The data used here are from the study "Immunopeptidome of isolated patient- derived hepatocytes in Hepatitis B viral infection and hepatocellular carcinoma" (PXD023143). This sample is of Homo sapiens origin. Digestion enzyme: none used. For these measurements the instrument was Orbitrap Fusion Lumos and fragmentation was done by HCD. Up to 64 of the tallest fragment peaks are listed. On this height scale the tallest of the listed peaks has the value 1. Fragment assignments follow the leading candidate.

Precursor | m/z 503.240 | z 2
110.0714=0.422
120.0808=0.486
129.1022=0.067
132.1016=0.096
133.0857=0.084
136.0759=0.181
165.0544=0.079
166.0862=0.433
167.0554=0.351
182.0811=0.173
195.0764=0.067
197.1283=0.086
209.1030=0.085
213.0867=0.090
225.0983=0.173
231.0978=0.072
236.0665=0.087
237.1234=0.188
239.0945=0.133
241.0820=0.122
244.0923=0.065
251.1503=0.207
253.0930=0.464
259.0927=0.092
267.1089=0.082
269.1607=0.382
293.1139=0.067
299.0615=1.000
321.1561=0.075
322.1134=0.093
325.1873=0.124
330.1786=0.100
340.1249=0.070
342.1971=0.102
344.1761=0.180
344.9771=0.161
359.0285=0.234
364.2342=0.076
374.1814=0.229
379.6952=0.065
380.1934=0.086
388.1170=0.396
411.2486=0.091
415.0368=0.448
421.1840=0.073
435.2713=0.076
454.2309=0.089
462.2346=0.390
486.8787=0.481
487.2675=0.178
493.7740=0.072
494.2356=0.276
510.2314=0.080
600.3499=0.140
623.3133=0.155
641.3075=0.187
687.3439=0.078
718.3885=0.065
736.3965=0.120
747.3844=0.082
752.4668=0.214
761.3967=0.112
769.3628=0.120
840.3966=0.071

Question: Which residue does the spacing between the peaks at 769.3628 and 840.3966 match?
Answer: The residue matching the gap of 71.0338 is alanine (A), residue mass 71.0371.

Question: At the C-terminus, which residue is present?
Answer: Phenylalanine, written F.

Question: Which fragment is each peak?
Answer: 110.0714 immonium H; 120.0808 immonium F; 166.0862 y1; 231.0978 a2; 237.1234 y2; 241.0820 b2-H2O; 259.0927 b2; 364.2342 internal-LLH; 374.1814 y3; 388.1170 b3-H2O; 435.2713 internal-LLHA; 487.2675 y4; 494.2356 prec-H2O++; 600.3499 y5; 747.3844 y6; 769.3628 b6; 840.3966 b7

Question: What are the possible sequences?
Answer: EEM[Oxidation]LLHAF
How sure: 99%
Further peaks fit a co-eluting peptide: DHSVALLHL, charge 2, m/z 502.78; its peaks: 132.1016 y1; 253.0930 b2; 269.1607 y2; 340.1249 b3; 510.2314 b5; 623.3133 b6; 736.3965 b7; 752.4668 y7